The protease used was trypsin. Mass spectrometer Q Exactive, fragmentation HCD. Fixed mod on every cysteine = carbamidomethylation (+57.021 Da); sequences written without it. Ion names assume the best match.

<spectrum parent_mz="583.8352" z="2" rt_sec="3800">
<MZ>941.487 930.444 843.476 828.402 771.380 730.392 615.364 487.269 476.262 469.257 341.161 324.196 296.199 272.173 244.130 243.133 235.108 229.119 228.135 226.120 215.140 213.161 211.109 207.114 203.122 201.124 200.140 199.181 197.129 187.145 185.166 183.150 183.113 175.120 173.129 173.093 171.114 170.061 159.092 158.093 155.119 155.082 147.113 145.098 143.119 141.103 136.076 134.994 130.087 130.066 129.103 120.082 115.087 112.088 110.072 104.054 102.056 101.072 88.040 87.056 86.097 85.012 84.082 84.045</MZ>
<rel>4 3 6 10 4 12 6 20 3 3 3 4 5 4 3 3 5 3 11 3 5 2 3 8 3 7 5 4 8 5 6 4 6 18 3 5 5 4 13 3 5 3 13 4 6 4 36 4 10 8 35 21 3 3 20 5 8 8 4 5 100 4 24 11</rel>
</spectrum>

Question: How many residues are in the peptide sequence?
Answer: 10 residues.

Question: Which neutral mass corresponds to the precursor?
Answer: 1165.656 Da, calculated as (m/z − 1.00728) × 2.

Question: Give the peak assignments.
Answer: 147.113 is y1, 487.269 is y4, 615.364 is y5, 730.392 is y6, 843.476 is y7, 324.196 is b3, 129.103 is y1-H2O, 130.087 is y1-NH3, 469.257 is y4-H2O, 207.114 is b2-H2O, 84.045 is a1, 197.129 is a2, 296.199 is a3, 341.161 is int(PGW), 84.082 is K-NH3 immonium, 86.097 is L/I immonium, 88.040 is D immonium, 101.072 is Q immonium, 159.092 is W immonium

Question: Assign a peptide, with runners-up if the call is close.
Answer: (-17.03)-QLVIDKPGWK (prob. 0.99)

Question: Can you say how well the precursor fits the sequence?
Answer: With a calculated m/z of 583.8320, the error comes to +5.4 ppm.

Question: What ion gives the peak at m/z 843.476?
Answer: m/z 843.476 is y7: the last 7 residues (IDKPGWK), charge 1+.